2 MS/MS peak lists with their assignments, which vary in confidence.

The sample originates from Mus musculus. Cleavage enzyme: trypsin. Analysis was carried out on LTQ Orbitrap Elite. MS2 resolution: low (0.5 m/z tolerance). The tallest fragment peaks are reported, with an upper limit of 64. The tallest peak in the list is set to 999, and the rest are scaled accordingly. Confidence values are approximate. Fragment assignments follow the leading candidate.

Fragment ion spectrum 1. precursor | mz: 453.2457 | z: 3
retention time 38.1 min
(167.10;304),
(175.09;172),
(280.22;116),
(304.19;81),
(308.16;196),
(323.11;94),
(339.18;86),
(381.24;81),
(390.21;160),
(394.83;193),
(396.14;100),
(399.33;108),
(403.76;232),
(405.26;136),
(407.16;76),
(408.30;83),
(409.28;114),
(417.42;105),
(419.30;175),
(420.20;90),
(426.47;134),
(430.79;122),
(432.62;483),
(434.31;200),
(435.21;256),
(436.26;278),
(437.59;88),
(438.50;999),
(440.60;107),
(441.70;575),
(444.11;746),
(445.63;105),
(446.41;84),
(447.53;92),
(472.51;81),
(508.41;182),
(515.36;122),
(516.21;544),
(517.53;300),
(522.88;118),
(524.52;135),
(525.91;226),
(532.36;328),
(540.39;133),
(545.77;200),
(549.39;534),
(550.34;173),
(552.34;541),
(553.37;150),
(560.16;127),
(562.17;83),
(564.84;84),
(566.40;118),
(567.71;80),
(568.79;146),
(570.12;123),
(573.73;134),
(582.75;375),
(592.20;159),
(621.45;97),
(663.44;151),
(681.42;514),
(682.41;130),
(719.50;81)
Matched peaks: y1 at 175.09, y2 at 304.19, y4 at 552.34, y5 at 681.42, y6²⁺ at 405.26, y8²⁺ at 525.91, y9²⁺ at 582.75, b2 at 308.16, b3 at 436.26, b4 at 549.39, b5²⁺ at 339.18, b6²⁺ at 403.76, b4-NH3 at 532.36, a1 at 167.10, a2 at 280.22, a3 at 408.30, b4+i at 550.34, y4+i at 553.37, y5+i at 682.41
Suggested sequence: (+57.02)-HLQLKETFER (about even) or H(+57.02)LQLKETFER (less likely)
Protein's organism: Mus musculus

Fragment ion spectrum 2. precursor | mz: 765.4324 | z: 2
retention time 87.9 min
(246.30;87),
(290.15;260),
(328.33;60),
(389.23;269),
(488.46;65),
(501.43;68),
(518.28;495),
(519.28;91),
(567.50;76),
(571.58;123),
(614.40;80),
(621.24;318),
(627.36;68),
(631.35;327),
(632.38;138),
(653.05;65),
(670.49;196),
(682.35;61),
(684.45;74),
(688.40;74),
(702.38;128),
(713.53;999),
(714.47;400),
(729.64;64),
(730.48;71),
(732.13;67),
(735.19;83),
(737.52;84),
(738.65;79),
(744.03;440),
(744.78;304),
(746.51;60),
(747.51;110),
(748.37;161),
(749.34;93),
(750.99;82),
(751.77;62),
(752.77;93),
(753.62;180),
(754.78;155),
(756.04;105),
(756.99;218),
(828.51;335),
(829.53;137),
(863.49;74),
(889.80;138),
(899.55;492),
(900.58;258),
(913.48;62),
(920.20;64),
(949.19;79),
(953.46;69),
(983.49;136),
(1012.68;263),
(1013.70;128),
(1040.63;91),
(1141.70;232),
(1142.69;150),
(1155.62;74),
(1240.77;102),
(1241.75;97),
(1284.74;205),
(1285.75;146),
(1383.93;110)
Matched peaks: y2 at 246.30, y4 at 488.46, y6 at 713.53, y7 at 828.51, y8 at 899.55, y9 at 1012.68, y10 at 1141.70, y10²⁺ at 571.58, y11 at 1240.77, y11²⁺ at 621.24, y12²⁺ at 670.49, b2 at 290.15, b3 at 389.23, b4 at 518.28, b5 at 631.35, b6 at 702.38, b10 at 1155.62, b11 at 1284.74, b12 at 1383.93, b6-H2O at 684.45, b4+i at 519.28, b5+i at 632.38, y6+i at 714.47, y7+i at 829.53, y8+i at 900.58, y9+i at 1013.70, y10+i at 1142.69, y11+i at 1241.75, b11+i at 1285.75
Suggested sequence: (+43.01)-FVVELADPKLEVK (highly likely)
Elemental formula: C71H116N16O21 | Error: +0.1 ppm | Protein's organism: Mus musculus